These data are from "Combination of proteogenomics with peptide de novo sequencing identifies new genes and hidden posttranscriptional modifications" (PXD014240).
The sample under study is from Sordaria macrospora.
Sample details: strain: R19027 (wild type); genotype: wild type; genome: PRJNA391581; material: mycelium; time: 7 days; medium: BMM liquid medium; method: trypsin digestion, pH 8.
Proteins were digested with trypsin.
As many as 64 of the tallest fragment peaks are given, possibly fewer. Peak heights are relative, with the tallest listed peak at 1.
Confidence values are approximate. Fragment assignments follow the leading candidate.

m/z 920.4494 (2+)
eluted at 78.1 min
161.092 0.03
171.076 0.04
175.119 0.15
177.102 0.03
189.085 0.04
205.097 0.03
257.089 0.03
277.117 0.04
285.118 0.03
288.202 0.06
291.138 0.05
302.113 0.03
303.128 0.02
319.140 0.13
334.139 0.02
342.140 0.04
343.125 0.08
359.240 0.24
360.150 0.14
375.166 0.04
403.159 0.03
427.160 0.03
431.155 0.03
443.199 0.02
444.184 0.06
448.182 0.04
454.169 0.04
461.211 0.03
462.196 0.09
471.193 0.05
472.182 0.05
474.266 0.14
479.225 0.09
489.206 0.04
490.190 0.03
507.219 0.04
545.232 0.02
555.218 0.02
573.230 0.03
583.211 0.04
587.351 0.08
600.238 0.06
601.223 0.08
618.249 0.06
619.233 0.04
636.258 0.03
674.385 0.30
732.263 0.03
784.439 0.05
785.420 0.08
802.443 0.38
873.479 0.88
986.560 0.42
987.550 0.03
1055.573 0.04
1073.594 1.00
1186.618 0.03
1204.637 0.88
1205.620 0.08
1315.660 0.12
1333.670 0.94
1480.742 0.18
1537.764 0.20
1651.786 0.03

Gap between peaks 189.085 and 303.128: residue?
Observed 114.043, residue mass 114.043, matched to asparagine (N).

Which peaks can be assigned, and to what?
175.119 (y1), 288.202 (y2), 359.240 (y3), 474.266 (y4), 587.351 (y5), 674.385 (y6), 802.443 (y7), 873.479 (y8), 986.560 (y9), 1073.594 (y10), 1204.637 (y11), 1333.670 (y12), 1480.742 (y13), 1537.764 (y14), 1651.786 (y15), 189.085 (b2), 303.128 (b3), 360.150 (b4), 507.219 (b5), 636.258 (b6), 784.439 (y7-H2O), 785.420 (y7-NH3), 1055.573 (y10-H2O), 1186.618 (y11-H2O), 1315.660 (y12-H2O), 171.076 (b2-H2O), 285.118 (b3-H2O), 342.140 (b4-H2O), 343.125 (b4-NH3), 489.206 (b5-H2O), 490.190 (b5-NH3), 618.249 (b6-H2O), 619.233 (b6-NH3), 161.092 (a2), 479.225 (a5), 177.102 (int. GF-CO), 205.097 (int. GF), 277.117 (int. FE), 319.140 (int. NGF), 334.139 (int. GFE), 448.182 (int. NGFE)

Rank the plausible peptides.
STNGFEMSLAQSLDAIR
Estimated confidence: 99%